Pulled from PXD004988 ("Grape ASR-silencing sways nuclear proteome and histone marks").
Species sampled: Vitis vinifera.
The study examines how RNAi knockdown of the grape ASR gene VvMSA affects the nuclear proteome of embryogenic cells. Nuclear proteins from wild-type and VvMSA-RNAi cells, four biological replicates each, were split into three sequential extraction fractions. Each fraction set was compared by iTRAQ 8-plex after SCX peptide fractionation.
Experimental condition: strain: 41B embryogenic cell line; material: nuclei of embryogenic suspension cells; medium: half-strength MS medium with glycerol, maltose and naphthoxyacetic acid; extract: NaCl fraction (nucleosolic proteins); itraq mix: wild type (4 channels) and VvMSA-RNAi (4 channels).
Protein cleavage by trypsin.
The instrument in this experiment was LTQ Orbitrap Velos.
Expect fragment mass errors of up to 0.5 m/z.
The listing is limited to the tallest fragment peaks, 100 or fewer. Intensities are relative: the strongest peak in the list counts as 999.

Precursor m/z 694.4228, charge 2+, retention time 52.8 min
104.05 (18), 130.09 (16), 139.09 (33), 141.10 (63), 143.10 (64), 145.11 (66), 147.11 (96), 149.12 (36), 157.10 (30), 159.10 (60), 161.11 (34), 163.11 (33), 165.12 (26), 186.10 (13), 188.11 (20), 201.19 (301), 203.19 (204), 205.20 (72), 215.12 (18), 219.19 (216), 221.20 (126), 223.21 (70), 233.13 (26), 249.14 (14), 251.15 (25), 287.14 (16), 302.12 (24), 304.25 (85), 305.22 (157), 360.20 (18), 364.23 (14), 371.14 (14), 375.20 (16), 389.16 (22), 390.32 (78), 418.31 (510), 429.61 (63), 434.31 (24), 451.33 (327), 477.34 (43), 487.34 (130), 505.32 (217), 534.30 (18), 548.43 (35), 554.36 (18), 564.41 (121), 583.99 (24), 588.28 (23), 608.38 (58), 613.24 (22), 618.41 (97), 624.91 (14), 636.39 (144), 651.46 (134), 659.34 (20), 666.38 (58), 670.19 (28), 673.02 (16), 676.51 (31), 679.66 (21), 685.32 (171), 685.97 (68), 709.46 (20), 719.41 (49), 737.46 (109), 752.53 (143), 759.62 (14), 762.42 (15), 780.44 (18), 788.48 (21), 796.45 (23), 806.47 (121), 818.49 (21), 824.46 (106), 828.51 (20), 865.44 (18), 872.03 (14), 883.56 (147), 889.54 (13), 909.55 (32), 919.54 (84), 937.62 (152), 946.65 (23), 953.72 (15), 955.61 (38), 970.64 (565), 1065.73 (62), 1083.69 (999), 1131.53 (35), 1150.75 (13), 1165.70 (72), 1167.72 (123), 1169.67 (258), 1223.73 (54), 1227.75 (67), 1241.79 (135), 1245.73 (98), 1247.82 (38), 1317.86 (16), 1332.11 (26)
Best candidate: [iTRAQ8plex]-LSMTSLK[iTRAQ8plex] 0.98
Modifications: an iTRAQ 8-plex tag on the N-terminus and an iTRAQ 8-plex tag on K7 | Calculated monoisotopic mass: 1386.8366 Da | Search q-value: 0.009 | Measured neutral mass: 1386.831 Da | Residues the ladder does not order: none
Marked peaks:
451.33 y1
564.41 y2
651.46 y3
752.53 y4
883.56 y5
970.64 y6
418.31 b1
505.32 b2
636.39 b3
737.46 b4
824.46 b5
937.62 b6
434.31 y1-17
487.34 b2-18
618.41 b3-18
719.41 b4-18
806.47 b5-18
919.54 b6-18
390.32 a1
477.34 a2
608.38 a3
796.45 a5
909.55 a6
685.32 precursor-18^2+
104.05 imm M